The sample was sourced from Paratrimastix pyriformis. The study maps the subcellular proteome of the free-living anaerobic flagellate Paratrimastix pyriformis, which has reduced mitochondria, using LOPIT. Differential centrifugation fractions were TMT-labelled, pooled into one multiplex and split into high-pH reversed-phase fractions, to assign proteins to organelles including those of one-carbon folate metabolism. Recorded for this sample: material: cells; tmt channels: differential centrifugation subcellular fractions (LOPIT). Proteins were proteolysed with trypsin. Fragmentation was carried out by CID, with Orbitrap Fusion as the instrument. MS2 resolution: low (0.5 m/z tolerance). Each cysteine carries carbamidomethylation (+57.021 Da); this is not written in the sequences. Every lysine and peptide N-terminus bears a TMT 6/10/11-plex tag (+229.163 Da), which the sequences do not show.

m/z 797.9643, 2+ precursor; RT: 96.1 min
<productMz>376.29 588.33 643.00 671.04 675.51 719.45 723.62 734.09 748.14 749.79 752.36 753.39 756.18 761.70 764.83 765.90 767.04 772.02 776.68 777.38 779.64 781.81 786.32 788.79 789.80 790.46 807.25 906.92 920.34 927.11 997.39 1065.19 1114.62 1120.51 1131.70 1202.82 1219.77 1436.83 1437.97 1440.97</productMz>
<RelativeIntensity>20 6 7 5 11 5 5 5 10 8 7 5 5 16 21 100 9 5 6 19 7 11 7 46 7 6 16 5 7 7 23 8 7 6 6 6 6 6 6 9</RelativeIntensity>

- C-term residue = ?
  Lysine, symbol K.

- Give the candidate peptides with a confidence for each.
  YANGGDLSLVK (99%)

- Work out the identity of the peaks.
  * 376.29 = y1
* 588.33 = y3
* 675.51 = y4
* 790.46 = b6-NH3
* 807.25 = b6
* 920.34 = b7
* 1114.62 = y9-NH3
* 1120.51 = b9
* 1131.70 = y9
* 1219.77 = b10

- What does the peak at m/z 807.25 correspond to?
  At m/z 807.25 the ion is b6, which denotes the first 6 residues (YANGGD), charge 1+.

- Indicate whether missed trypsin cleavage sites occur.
  No missed sites.

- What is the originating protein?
  Uncharacterized protein (PAPYR_4337, A0ABQ8UMB5), residues 420 to 430.

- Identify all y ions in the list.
  y1, y3, y4 and y9.